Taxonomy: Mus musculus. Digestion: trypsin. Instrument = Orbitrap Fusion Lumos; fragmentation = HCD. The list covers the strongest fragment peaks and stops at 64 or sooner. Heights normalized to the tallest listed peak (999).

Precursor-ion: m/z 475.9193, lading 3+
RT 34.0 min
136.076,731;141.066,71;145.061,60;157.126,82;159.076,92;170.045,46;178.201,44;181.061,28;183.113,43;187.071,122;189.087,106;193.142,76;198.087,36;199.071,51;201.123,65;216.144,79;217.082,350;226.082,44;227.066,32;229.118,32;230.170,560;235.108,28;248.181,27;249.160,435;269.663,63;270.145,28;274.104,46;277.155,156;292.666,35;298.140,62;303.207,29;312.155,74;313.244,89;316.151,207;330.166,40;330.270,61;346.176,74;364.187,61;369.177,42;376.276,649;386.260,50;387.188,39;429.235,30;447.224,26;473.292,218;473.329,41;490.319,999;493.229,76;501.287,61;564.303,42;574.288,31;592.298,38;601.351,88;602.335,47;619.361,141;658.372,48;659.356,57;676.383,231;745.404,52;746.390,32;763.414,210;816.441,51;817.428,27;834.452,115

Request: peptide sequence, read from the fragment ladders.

At charge 3+, a precursor m/z of 475.9193 gives a neutral mass of 1424.736 Da.

Reading the y ions from the C-terminus, with water plus a proton (19.018) as the start:
y1 376.276: +357.258 = K(+229.16)
y2 490.319: +114.043 = N
y3 619.361: +129.042 = E
y4 676.383: +57.022 = G
y5 763.414: +87.031 = S
y6 834.452: +71.038 = A
What is left from the last y ion to MH+: 591.29 = a gap (residues unknown)

In the b series, reading runs from the N-terminus and begins at a proton (1.007):
b2 277.155: +276.148 = a gap that may be L/I + Y (this step gives no order)
b3 364.187: +87.032 = S
b4 493.229: +129.042 = E
b5 592.298: +99.069 = V

These steps get as far as <276.148>SEVASGENK[TMT6plex], leaving the gaps open.

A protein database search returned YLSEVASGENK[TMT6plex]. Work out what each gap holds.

Gap 276.148 -> YL (276.147)
Calculated mass 1424.735 Da; observed 1424.736 Da.

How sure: 99%
Ion assignments: y1 376.276, y2 490.319, y3 619.361, y4 676.383, y5 763.414, y6 834.452, b2 277.155, b3 364.187, b4 493.229, b5 592.298, y2-NH3 473.292, y3-H2O 601.351, y3-NH3 602.335, y4-H2O 658.372, y4-NH3 659.356, y5-H2O 745.404, y5-NH3 746.390, y6-H2O 816.441, y6-NH3 817.428, b3-H2O 346.176, b5-H2O 574.288, a2 249.160, a5 564.303, int(AS-H2O) 141.066, int(SG) 145.061, int(AS) 159.076, int(LS-H2O) 183.113, int(GE) 187.071, int(SE-CO) 189.087, int(SE-H2O) 199.071, int(LS) 201.123, int(SE) 217.082, int(EV) 229.118, int(SGE) 274.104, int(SEV-H2O) 298.140, int(LSE-H2O) 312.155, int(SEV) 316.151, int(LSE) 330.166, int(SEVA) 387.188, int(LSEV) 429.235, immonium Y 136.076, cleaved tag 230.170